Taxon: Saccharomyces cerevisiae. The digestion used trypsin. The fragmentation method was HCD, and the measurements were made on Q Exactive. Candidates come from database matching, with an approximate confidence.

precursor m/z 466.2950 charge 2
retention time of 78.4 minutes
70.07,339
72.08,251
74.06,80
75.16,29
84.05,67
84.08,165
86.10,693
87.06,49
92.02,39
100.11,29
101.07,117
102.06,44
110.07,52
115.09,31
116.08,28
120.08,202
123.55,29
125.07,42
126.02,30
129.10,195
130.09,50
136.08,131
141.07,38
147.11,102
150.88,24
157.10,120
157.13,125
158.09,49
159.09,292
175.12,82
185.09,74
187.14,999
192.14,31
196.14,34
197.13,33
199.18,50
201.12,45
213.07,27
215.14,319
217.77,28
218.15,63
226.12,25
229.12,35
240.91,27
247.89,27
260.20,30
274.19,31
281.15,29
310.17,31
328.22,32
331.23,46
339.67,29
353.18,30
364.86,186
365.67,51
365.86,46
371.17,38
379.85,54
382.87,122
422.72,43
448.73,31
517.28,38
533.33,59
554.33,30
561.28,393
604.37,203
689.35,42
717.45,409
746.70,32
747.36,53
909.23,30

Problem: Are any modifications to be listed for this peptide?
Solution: No, none to report.

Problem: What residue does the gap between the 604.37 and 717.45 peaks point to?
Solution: For a gap of 113.08, the match is leucine or isoleucine (L/I), with residue mass 113.08.

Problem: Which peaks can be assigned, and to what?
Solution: 147.11 [y1 +K], 218.15 [y2 +A], 331.23 [y3 +L], 533.33 [y5 +TT], 604.37 [y6 +A], 717.45 [y7 +L], 215.14 [b2 +TL], 328.22 [b3 +L], 129.10 [y1-H2O], 130.09 [y1-NH3], 201.12 [y2-NH3], 197.13 [b2-H2O], 74.06 [a1], 187.14 [a2], 84.08 [imm(K-NH3)], 86.10 [imm(L/I)]

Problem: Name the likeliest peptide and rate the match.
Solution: TLLATTLAK
How sure: 99%